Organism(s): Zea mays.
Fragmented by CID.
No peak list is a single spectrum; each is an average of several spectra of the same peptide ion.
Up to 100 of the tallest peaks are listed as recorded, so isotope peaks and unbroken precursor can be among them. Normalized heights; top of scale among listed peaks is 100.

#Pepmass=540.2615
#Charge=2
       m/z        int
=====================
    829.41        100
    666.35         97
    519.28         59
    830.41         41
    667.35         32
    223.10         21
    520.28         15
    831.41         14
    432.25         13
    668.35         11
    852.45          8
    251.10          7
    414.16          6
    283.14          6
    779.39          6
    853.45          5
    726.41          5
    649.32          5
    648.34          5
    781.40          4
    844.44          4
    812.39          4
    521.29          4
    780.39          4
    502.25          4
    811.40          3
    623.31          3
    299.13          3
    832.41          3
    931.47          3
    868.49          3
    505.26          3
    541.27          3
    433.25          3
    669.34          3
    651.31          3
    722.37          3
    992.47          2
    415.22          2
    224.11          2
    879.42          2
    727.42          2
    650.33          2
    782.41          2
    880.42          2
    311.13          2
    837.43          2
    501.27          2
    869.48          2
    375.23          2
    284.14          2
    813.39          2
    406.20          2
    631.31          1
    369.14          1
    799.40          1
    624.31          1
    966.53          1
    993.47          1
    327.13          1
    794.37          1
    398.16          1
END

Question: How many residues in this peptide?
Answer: Length: 9 residues.

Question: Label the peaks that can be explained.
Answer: 375.23 [y(3) +SLR], 432.25 [y(4) +G], 519.28 [y(5) +S], 666.35 [y(6) +F], 829.41 [y(7) +Y], 992.47 [y(8) +Y], 251.10 [b(2) +SY], 414.16 [b(3) +Y], 501.27 [y(5)-H2O], 502.25 [y(5)-NH3], 648.34 [y(6)-H2O], 649.32 [y(6)-NH3], 811.40 [y(7)-H2O], 812.39 [y(7)-NH3], 406.20 [y(7)-H2O++], 223.10 [a(2)], 283.14 [int YF-CO], 299.13 [int YY-CO], 311.13 [int YF], 327.13 [int YY], 398.16 [int YFS], 224.11 [a(2) iso1], 284.14 [int YF-CO iso1], 433.25 [y(4) iso1], 520.28 [y(5) iso1], 521.29 [y(5) iso2], 650.33 [y(6)-NH3 iso1], 667.35 [y(6) iso1], 668.35 [y(6) iso2], 669.34 [y(6) iso3], 813.39 [y(7)-NH3 iso1], 830.41 [y(7) iso1], 831.41 [y(7) iso2], 832.41 [y(7) iso3], 993.47 [y(8) iso1]

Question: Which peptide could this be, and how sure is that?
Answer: SYYFSGSLR (0.99)